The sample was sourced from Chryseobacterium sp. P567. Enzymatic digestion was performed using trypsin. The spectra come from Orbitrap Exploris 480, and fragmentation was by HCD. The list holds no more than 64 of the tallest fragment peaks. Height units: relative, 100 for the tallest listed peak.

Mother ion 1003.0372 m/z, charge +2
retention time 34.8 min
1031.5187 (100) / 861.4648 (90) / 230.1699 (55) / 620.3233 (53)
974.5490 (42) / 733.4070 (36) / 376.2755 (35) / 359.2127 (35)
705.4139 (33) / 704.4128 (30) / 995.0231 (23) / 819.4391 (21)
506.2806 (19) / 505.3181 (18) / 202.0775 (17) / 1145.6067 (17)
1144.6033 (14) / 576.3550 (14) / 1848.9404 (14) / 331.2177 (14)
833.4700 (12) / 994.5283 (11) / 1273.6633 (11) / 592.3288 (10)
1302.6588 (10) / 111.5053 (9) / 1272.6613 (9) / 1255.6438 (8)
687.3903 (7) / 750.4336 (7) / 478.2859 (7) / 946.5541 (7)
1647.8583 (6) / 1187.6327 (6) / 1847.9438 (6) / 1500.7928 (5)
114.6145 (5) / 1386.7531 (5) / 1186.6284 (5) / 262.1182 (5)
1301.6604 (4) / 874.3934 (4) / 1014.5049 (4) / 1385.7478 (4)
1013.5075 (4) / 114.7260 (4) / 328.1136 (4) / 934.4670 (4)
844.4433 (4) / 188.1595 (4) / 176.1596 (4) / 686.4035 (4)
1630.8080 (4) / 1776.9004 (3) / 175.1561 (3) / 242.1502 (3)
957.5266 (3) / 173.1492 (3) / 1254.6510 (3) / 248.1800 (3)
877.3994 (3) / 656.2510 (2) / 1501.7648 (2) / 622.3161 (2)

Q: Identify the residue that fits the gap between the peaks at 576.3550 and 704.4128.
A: Gap: 128.0578 | Match: glutamine (Q) | Residue mass: 128.0586

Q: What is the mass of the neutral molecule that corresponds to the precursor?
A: The neutral mass is 2004.060 Da, from (m/z − 1.00728) × 2.

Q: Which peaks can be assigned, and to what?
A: 1031.52 [y7], 861.46 [b5], 230.17 [cleaved tag], 620.32 [b3], 974.55 [b6], 733.41 [b4], 376.28 [y1], 359.21 [b1], 705.41 [a4], 704.41 [y4], 995.02 [parent-NH3^2 13C], 819.44 [y5], 506.28 [b2], 505.32 [y2], 1145.61 [y8 13C], 1144.60 [y8], 576.36 [y3], 331.22 [a1], 833.47 [a5], 994.53 [parent-NH3^2], 1273.66 [a9], 592.33 [a3], 1272.66 [y9], 1255.64 [y9-NH3], 687.39 [y4-NH3], 478.29 [a2], 946.55 [a6], 1187.63 [b8 13C], 1386.75 [y10 13C], 1186.63 [b8], 262.12 [internal FN], 1301.66 [b9], 1014.50 [y7-H2O 13C], 1385.75 [y10], 1013.51 [y7-H2O], 328.11 [internal PDD], 934.47 [y6], 844.44 [b5-NH3], 686.40 [y4-H2O], 242.15 [internal IQ], 957.53 [b6-NH3], 1254.65 [y9-H2O], 656.25 [internal PDDQAE]

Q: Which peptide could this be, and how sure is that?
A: (tmt)-EFNIQIPDDQAEK(tmt)
Confidence: 0.99

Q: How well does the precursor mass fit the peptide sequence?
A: Calculated m/z 1003.0358 implies an error of +1.4 ppm.

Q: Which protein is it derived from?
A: Acyl carrier protein (acpP, A0A0N0IUJ0, Chryseobacterium indologenes), residues 50 to 62.